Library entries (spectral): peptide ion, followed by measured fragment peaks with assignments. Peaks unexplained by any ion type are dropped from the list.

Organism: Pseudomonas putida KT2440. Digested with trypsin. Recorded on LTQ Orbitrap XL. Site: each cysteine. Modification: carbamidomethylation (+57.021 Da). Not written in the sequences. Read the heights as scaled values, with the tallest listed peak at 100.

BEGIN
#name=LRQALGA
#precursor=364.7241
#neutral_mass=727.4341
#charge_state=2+
m/z;norm. int.;Annotation
86.097;100.0;immonium L/I
147.076;30.8;y2
90.055;20.7;y1
469.288;12.2;b4
582.373;11.0;b5
554.377;9.5;a5
242.149;1.7;y3-H2O
639.395;1.6;b6
101.071;1.5;immonium Q
END
Posterior probability: 85%

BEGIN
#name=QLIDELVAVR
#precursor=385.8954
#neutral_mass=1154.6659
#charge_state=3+
m/z;norm. int.;Annotation
86.097;100.0;immonium L/I
345.223;51.7;y3
444.292;32.5;y4
175.118;19.3;y1
201.123;9.1;int(ID-CO)
274.188;6.4;y2
599.306;5.2;b5
581.291;4.5;b5-H2O
143.118;4.1;int(VA-CO)
102.055;3.7;immonium E
242.149;3.4;b2
245.076;2.8;int(DE)
171.113;2.8;int(VA)
84.045;2.4;immonium E-H2O
229.118;2.4;int(ID)
158.092;2.3;y1-NH3
214.155;2.3;a2
358.158;1.1;int(IDE)
END
Posterior probability: 99%